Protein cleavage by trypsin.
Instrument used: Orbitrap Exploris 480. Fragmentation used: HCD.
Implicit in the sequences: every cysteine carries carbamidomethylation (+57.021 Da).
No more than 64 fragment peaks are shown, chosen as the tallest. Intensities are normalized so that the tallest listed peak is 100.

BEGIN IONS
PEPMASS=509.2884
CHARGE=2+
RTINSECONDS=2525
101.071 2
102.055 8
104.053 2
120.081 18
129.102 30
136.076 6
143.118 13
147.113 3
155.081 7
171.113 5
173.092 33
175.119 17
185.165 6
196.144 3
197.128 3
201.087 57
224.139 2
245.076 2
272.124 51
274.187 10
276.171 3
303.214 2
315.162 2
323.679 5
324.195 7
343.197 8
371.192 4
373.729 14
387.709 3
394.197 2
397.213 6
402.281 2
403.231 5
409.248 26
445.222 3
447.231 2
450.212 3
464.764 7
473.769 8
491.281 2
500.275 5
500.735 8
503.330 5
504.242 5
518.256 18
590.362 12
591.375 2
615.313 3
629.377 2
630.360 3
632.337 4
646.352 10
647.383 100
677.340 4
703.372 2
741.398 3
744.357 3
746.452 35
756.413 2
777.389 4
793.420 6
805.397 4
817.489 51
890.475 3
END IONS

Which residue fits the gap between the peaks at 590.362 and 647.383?
The difference is 57.021, which corresponds to glycine (G), residue mass 57.021.

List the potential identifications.
AEAVGSTVKR (99%)

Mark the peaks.
| m/z | ion |
|---|---|
| 647.383 | y6 |
| 201.087 | b2 |
| 817.489 | y8 |
| 272.124 | b3 |
| 746.452 | y7 |
| 173.092 | a2 |
| 409.248 | y8(2+) |
| 175.119 | y1 |
| 373.729 | y7(2+) |
| 143.118 | int AV-CO |
| 590.362 | y5 |
| 102.055 | immonium E |
| 473.769 | y9(2+) |
| 343.197 | a4 |
| 324.195 | y6(2+) |
| 464.764 | y9-H2O(2+) |
| 503.330 | y4 |
| 171.113 | int AV |
| 371.192 | b4 |
| 630.360 | y6-NH3 |
| 303.214 | y2 |
| 402.281 | y3 |
| 629.377 | y6-H2O |

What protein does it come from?
Polyribonucleotide nucleotidyltransferase (pnp, A0A6N2RIY3, Bacteroides intestinalis), residues 224 to 233.

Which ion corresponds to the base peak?
The annotation at m/z 647.383 is y6, which stands for the last 6 residues (GSTVKR), charge 1+.